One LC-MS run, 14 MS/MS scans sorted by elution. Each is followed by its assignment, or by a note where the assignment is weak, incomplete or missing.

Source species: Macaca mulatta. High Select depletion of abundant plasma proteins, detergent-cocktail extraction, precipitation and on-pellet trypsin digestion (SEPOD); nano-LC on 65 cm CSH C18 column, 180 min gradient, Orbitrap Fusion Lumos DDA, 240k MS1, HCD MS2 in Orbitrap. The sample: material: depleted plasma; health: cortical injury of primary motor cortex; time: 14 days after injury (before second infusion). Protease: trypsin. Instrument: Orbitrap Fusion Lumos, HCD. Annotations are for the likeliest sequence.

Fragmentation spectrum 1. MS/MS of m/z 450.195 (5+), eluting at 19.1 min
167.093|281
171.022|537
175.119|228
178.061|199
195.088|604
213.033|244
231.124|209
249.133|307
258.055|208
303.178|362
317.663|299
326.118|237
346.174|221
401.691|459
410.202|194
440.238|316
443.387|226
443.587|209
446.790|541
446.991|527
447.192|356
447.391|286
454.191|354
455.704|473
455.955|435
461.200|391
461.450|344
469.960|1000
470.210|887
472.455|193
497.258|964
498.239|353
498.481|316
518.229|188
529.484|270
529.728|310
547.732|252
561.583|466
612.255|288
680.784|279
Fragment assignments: 175.12 = y(1) | 303.18 = y(2) | 440.24 = y(3) | 497.26 = y(4) | 249.13 = y(4)++ | 317.66 = y(5)++ | 346.17 = y(6)++ | 410.20 = y(7)++ | 547.73 = y(9)++ | 612.26 = y(10)++ | 680.78 = y(11)++ | 454.19 = y(11)+++ | 561.58 = y(14)+++ | 258.06 = b(2) | 401.69 = y(7)-NH3++ | 446.79 = precursor-NH3^5 | 446.99 = precursor-NH3^5 isotope | 447.19 = precursor-NH3^5 2nd isotope | 447.39 = precursor-NH3^5 3rd isotope
Likeliest peptide: C[Carbamidomethyl]N[Ammonia-loss]LGHGHKHEC[Carbamidomethyl]DQGHGHQR [moderate, 70%]; else another sequence or form [very low, 30%]

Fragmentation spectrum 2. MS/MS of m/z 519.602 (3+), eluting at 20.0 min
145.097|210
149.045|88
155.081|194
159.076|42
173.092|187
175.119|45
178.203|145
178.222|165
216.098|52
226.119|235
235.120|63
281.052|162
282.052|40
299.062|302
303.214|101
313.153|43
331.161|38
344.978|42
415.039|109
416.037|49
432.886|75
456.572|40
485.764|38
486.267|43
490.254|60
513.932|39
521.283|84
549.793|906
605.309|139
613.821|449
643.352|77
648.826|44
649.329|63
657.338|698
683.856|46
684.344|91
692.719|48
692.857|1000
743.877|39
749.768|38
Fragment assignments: 175.12 = y(1) | 485.76 = y(9)++ | 521.28 = y(10)++ | 549.79 = y(11)++ | 613.82 = y(12)++ | 657.34 = y(13)++ | 692.86 = y(14)++ | 173.09 = b(2) | 331.16 = b(4) | 605.31 = y(12)-NH3++ | 648.83 = y(13)-NH3++ | 683.86 = y(14)-H2O++ | 684.34 = y(14)-NH3++ | 155.08 = b(2)-H2O | 226.12 = b(3)-H2O | 313.15 = b(4)-H2O | 145.10 = a(2) | 159.08 = int. AS | 216.10 = int. SQ | 486.27 = y(9)++ isotope | 649.33 = y(13)-NH3++ isotope
Likeliest peptide: ATASQGASQARAPQGR [high, 90%]
PTMs: none
Termini: one end was not made by the enzyme

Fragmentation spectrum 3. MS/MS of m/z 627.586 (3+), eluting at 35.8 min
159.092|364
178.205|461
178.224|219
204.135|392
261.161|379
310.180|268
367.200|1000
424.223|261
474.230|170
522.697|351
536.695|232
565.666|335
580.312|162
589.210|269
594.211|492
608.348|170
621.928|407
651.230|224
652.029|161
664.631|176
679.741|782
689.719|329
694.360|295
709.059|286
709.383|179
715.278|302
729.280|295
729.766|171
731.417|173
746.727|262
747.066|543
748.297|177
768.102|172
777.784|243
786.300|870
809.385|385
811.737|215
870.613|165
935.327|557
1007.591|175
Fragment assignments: 310.18 = y(2) | 424.22 = y(3) | 580.31 = y(5) | 694.36 = y(6) | 809.39 = y(7) | 589.21 = b(5) | 935.33 = b(7) | 536.70 = b(8)++ | 594.21 = b(9)++ | 651.23 = b(10)++ | 679.74 = b(11)++ | 729.28 = b(12)++ | 786.30 = b(13)++ | 777.78 = b(13)-NH3++ | 159.09 = immonium W
Likeliest peptide: C[Pyro-carbamidomethyl]DSSRWC[Carbamidomethyl]HDNGVNYK [moderate, 70%]; else another sequence or form [very low, 30%]

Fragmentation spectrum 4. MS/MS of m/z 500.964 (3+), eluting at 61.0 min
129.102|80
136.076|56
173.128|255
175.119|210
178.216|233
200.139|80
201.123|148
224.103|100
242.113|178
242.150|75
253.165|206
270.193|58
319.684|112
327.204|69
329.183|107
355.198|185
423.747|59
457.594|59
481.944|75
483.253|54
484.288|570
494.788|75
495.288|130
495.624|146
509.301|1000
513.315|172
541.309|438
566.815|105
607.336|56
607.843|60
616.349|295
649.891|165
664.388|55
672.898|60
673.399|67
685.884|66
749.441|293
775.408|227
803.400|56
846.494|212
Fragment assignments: 175.12 = y(1) | 513.32 = y(4) | 509.30 = y(9)++ | 566.82 = y(10)++ | 616.35 = y(11)++ | 270.19 = b(2) | 484.29 = b(4) | 541.31 = b(5) | 319.68 = b(6)++ | 494.79 = b(9)++ | 749.44 = y(6)-NH3 | 846.49 = y(7)-NH3 | 423.75 = y(7)-NH3++ | 685.88 = y(12)-NH3++ | 253.17 = b(2)-NH3 | 495.29 = precursor-NH3+++ | 242.15 = int. QL | 495.62 = precursor-NH3+++ isotope
Likeliest peptide: LRVDGPPPRPQLR [very high, 99%]
PTMs: none
Termini: one end was not made by the enzyme

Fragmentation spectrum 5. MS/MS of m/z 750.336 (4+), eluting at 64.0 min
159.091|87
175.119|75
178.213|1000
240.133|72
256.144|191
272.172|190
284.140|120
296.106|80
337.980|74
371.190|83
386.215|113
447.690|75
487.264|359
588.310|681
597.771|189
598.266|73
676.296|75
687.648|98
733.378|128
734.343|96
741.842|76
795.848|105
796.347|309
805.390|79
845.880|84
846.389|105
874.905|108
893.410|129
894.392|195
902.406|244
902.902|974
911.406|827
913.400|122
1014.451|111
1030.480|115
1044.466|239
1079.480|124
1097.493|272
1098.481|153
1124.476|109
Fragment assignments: 175.12 = y(1) | 272.17 = y(2) | 386.22 = y(3) | 487.26 = y(4) | 588.31 = y(5) | 911.41 = y(7) | 1097.49 = y(8) | 597.77 = y(9)++ | 371.19 = b(4) | 796.35 = b(14)++ | 845.88 = b(15)++ | 902.90 = b(17)++ | 1044.47 = b(19)++ | 1124.48 = b(20)++ | 734.34 = y(6)-NH3 | 447.69 = y(7)-NH3++ | 1079.48 = y(8)-H2O | 256.14 = int. PW-CO | 284.14 = int. PW | 159.09 = immonium W | 846.39 = b(15)++ isotope
Likeliest peptide: AGLEKNYC[Carbamidomethyl]RN[Deamidated]PDGDVGGPWC[Carbamidomethyl]YTTNPR [low, 40%]; else AGLEKN[Deamidated]YC[Carbamidomethyl]RNPDGDVGGPWC[Carbamidomethyl]YTTNPR [low, 40%]; else another sequence or form [very low, 20%]
The doubt is over which residue is modified.

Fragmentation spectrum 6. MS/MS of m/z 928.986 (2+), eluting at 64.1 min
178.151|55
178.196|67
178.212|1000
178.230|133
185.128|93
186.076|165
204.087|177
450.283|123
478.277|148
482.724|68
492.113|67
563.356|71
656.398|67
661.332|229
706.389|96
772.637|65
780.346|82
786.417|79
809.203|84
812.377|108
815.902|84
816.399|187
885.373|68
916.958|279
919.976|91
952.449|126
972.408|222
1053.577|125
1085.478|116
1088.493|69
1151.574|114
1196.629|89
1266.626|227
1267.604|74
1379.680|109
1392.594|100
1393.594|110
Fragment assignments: 661.33 = y(5) | 952.45 = y(8) | 1151.57 = y(10) | 1266.63 = y(11) | 1379.68 = y(12) | 815.90 = y(15)++ | 478.28 = b(5) | 706.39 = b(7) | 1196.63 = b(12) | 450.28 = a(5) | 919.98 = precursor-H2O++
Likeliest peptide: ILGGHLDAKGSFPW[Dioxidation]QAK [very low, 35%]; else another sequence or form [moderate, 65%]

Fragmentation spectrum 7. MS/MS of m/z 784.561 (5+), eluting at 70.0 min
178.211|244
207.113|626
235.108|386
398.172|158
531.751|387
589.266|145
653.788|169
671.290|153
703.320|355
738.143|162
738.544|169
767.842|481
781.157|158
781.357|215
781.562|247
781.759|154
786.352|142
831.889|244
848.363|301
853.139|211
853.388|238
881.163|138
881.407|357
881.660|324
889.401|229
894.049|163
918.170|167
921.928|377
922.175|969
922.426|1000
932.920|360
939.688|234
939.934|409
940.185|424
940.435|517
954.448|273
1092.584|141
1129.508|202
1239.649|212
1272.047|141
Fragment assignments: 531.75 = y(8)++ | 589.27 = y(9)++ | 653.79 = y(10)++ | 703.32 = y(11)++ | 767.84 = y(12)++ | 831.89 = y(13)++ | 889.40 = y(14)++ | 932.92 = y(15)++ | 1272.05 = y(21)++ | 848.36 = y(21)+++ | 894.05 = y(22)+++ | 235.11 = b(2) | 398.17 = b(3) | 1092.58 = b(9) | 1239.65 = b(10) | 954.45 = b(16)++ | 207.11 = a(2) | 781.16 = precursor-NH3^5 | 781.36 = precursor-NH3^5 isotope | 781.56 = precursor-NH3^5 2nd isotope | 781.76 = precursor-NH3^5 3rd isotope
Likeliest peptide: YAYLLRPSQFHGEAC[Carbamidomethyl]NFSDKEVEDC[Carbamidomethyl]VTNRPC[Carbamidomethyl]R [low, 40%]; else another sequence or form [low, 60%]

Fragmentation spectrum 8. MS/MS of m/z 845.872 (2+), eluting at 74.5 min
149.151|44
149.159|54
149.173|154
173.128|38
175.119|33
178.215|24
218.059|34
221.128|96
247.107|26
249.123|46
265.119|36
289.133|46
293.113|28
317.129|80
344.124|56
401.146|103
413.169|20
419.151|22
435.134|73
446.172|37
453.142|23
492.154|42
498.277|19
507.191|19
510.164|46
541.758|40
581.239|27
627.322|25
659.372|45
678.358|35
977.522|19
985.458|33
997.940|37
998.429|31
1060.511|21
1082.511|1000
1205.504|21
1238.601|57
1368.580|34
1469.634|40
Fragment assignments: 175.12 = y(1) | 659.37 = y(5) | 985.46 = y(9) | 1082.51 = y(10) | 541.76 = y(10)++ | 1238.60 = y(12) | 293.11 = b(2) | 453.14 = b(3) | 510.16 = b(4) | 435.13 = b(3)-H2O | 492.15 = b(4)-H2O | 265.12 = a(2) | 218.06 = int. C[Carbamidomethyl]G | 317.13 = int. C[Carbamidomethyl]GV
Likeliest peptide: EYC[Carbamidomethyl]GVPGD[Dehydrated]GDEELLR [low, 45%]; else EYC[Carbamidomethyl]GVPGDGD[Dehydrated]EELLR [low, 45%]; else another sequence or form [very low, 10%]
The doubt is over which residue is modified.

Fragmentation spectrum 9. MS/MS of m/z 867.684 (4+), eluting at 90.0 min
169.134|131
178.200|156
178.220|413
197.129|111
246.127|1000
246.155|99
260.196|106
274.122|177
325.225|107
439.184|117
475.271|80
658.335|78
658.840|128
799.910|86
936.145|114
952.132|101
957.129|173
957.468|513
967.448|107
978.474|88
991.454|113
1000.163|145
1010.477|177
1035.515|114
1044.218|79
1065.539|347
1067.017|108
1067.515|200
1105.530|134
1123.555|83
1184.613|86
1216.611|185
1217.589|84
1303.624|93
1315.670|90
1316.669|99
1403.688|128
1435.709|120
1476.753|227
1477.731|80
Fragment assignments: 1316.67 = y(10) | 658.84 = y(10)++ | 1010.48 = y(17)++ | 1067.02 = y(18)++ | 1123.56 = y(19)++ | 957.13 = y(25)+++ | 274.12 = b(2) | 1067.52 = b(20)-NH3++ | 246.13 = a(2) | 325.23 = int. PVK | 439.18 = int. PPEN[Deamidated] | 957.47 = y(25)+++ isotope
Likeliest peptide: C[Carbamidomethyl]LPVKPPEN[Deamidated]GKIISGAM[Oxidation]EPDREYYFGQVVR isolated at M+1 [low, 60%]; else another sequence or form [low, 40%]

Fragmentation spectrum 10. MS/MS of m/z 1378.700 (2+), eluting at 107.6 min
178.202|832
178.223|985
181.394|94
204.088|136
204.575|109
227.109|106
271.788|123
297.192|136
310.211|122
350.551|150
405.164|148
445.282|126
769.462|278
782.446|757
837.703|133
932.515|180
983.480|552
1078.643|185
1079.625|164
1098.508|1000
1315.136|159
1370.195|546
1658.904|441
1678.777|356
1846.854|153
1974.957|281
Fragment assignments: 782.45 = y(6) | 1078.64 = y(9) | 1658.90 = y(14) | 405.16 = b(3) | 983.48 = b(8) | 1098.51 = b(9) | 1678.78 = b(14) | 1846.85 = b(16) | 1974.96 = b(17) | 1370.20 = precursor-NH3++ | 297.19 = int. PAK
Likeliest peptide: C[Carbamidomethyl]PFPLRPDN[Deamidated]GFVNYPAKPVLYYK [high, 90%]
PTMs: carbamidomethylation on C1 and deamidation on N9

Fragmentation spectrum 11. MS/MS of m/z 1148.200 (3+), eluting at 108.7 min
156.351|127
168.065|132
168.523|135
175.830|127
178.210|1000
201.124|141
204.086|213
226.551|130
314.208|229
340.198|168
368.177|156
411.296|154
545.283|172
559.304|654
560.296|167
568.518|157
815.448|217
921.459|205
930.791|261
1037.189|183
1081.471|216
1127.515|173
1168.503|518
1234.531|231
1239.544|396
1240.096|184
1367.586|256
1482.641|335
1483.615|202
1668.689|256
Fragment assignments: 559.30 = y(4) | 921.46 = y(8) | 1081.47 = y(9) | 1168.50 = y(10) | 1239.54 = y(11) | 1367.59 = y(12) | 1482.64 = y(13) | 1668.69 = y(14) | 201.12 = b(2) | 314.21 = b(3) | 340.20 = int. PNK
Likeliest peptide: SLLQPNKFGGTIC[Carbamidomethyl]SGDVWDQASC[Carbamidomethyl]SSSTPC[Carbamidomethyl]IR[Methyl] [very low, 35%]; else another sequence or form [moderate, 65%]

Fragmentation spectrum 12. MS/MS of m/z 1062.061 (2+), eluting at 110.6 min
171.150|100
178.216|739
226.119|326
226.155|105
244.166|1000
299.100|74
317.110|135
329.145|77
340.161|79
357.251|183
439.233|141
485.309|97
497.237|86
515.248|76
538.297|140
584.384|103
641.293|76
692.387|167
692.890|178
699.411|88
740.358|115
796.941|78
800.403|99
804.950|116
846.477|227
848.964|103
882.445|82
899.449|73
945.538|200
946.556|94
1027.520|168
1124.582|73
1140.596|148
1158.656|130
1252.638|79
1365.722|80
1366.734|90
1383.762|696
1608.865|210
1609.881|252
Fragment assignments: 244.17 = y(2) | 357.25 = y(3) | 485.31 = y(4) | 584.38 = y(5) | 699.41 = y(6) | 846.48 = y(7) | 945.54 = y(8) | 1158.66 = y(10) | 1383.76 = y(12) | 692.39 = y(12)++ | 1608.87 = y(14) | 804.95 = y(14)++ | 515.25 = b(5) | 740.36 = b(7) | 226.16 = y(2)-H2O | 1366.73 = y(12)-NH3 | 497.24 = b(5)-H2O | 171.15 = a(2) | 226.12 = int. PQ | 299.10 = int. N[Deamidated]NS-H2O | 317.11 = int. N[Deamidated]NS | 329.15 = int. VN[Deamidated]N | 340.16 = int. PQN | 439.23 = int. PQNV | 538.30 = int. PQNVV | 692.89 = y(12)++ isotope | 1609.88 = y(14) isotope
Likeliest peptide: VVN[Deamidated]NSPQPQNVVFDVQIPK [low, 50%]; else VVNN[Deamidated]SPQPQNVVFDVQIPK [low, 45%]
The doubt is over which residue is modified.

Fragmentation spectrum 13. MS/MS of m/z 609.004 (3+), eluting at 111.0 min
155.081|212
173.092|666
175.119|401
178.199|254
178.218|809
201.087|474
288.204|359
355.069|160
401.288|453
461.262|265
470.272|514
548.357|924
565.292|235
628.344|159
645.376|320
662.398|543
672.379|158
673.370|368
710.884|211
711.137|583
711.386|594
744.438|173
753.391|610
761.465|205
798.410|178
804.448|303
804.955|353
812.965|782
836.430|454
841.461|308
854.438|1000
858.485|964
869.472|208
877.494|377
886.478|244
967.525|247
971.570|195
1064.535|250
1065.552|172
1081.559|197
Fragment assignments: 175.12 = y(1) | 288.20 = y(2) | 401.29 = y(3) | 548.36 = y(4) | 662.40 = y(5) | 761.47 = y(6) | 858.49 = y(7) | 971.57 = y(8) | 812.97 = y(14)++ | 877.49 = y(15)++ | 201.09 = b(2) | 470.27 = b(4) | 753.39 = b(7) | 854.44 = b(8) | 967.53 = b(9) | 1064.54 = b(10) | 645.38 = y(5)-NH3 | 744.44 = y(6)-NH3 | 841.46 = y(7)-NH3 | 804.45 = y(14)-NH3++ | 836.43 = b(8)-H2O | 173.09 = a(2) | 155.08 = int. PG | 804.96 = y(14)-NH3++ isotope
Likeliest peptide: AELRPGETLN[Ammonia-loss]VNFLLR [low, 60%]; else AELRPGETLNVN[Ammonia-loss]FLLR [very low, 10%]; else another sequence or form [very low, 30%]
The doubt is over which residue is modified.

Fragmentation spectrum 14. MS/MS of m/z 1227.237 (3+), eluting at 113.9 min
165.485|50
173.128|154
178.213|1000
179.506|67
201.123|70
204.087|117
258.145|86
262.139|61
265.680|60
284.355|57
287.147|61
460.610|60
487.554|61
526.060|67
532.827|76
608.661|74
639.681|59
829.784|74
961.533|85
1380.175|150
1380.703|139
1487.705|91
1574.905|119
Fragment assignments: 262.14 = y(2) | 1574.91 = y(14) | 201.12 = b(2) | 258.15 = b(3) | 173.13 = a(2)
Likeliest peptide: SLGEC[Carbamidomethyl]C[Carbamidomethyl]DVEDSTTC[Carbamidomethyl]FNTKGPLLKQELSSFIDK isolated at M+1 [low, 55%]; else another sequence or form [low, 45%]